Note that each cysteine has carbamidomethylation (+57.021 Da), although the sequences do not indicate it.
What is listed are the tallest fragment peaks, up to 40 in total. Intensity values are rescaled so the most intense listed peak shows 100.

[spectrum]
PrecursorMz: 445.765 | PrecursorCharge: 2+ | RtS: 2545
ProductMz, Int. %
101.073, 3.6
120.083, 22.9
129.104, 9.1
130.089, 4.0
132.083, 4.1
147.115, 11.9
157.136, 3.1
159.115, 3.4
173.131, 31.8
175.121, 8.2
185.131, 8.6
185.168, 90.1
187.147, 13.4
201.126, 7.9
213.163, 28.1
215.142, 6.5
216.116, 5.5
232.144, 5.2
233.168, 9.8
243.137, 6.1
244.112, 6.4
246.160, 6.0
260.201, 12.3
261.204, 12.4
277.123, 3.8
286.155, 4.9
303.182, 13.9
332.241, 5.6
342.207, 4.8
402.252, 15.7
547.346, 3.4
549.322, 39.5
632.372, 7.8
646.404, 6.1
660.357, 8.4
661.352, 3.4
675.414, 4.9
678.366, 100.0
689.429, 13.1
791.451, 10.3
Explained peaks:
175.121 y1 +R
232.144 y2 +G
303.182 y3 +A
402.252 y4 +V
549.322 y5 +F
678.366 y6 +E
791.451 y7 +I
213.163 b2 +VI
342.207 b3 +E
286.155 y3-NH3
660.357 y6-H2O
185.168 a2
215.142 IE-CO internal
243.137 IE internal
277.123 EF internal
120.083 imm. F
Best candidate: VIEFVAGR
ID confidence: very high
Modified residues: none
Theoretical neutral mass: 889.5022 Da
Intensity explained: 65%
Backbone bonds with an ion: 7 of 7
From protein: Holo-[acyl-carrier-protein] synthase (acpS, A0A1D2KMV0)
Precursor neutral mass: 889.515 Da
Order not fixed by the main ion series: none

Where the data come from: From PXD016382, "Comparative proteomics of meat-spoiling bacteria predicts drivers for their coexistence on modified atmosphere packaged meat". Sample details: material: bacterial cells; medium: meat simulation medium; time: exponential growth phase. Proteolysis: trypsin. Fragmentation: HCD; instrument: Q Exactive HF-X.